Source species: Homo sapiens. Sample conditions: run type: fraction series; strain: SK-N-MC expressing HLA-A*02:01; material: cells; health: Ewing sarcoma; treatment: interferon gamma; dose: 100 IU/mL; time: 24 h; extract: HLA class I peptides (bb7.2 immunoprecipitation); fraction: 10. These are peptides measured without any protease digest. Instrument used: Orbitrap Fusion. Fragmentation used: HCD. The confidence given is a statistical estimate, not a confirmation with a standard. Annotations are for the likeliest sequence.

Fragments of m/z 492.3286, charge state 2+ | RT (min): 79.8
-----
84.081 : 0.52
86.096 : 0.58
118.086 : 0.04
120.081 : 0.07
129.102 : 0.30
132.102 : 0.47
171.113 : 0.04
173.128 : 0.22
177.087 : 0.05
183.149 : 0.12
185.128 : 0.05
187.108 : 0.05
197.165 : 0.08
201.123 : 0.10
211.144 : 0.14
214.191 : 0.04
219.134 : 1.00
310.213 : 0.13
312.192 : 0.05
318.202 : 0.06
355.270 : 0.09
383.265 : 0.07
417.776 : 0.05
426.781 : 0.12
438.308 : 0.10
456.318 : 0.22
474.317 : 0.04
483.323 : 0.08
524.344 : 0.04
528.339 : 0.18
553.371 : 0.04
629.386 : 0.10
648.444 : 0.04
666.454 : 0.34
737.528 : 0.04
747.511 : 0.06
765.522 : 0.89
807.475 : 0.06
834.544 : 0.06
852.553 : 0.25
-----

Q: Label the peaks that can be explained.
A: y(1) +L = 132.102; y(2) +S = 219.134; y(3) +V = 318.202; y(5) +PL = 528.339; y(6) +T = 629.386; b(3) +KIL = 355.270; b(4) +T = 456.318; b(5) +P = 553.371; b(6) +L = 666.454; b(7) +V = 765.522; b(7)^2 = 383.265; b(8) +S = 852.553; b(8)^2 = 426.781; y(2)-H2O = 201.123; b(4)-H2O = 438.308; b(6)-H2O = 648.444; b(7)-H2O = 747.511; b(8)-H2O = 834.544; b(8)-H2O^2 = 417.776; a(2) = 214.191; a(7) = 737.528; p-H2O^2 = 483.323; internal PL-CO = 183.149; internal VS = 187.108; internal PL = 211.144; internal PLV = 310.213; internal LTP = 312.192; immonium K-NH3 = 84.081; immonium L/I = 86.096

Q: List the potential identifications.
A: KILTPLVSL
How sure: 99%
Alternative assignments: none found

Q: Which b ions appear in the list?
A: b3, b4, b5, b6, b7 and b8.

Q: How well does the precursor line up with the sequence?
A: Since the calculated m/z is 492.3286, the error works out to 0.0 ppm.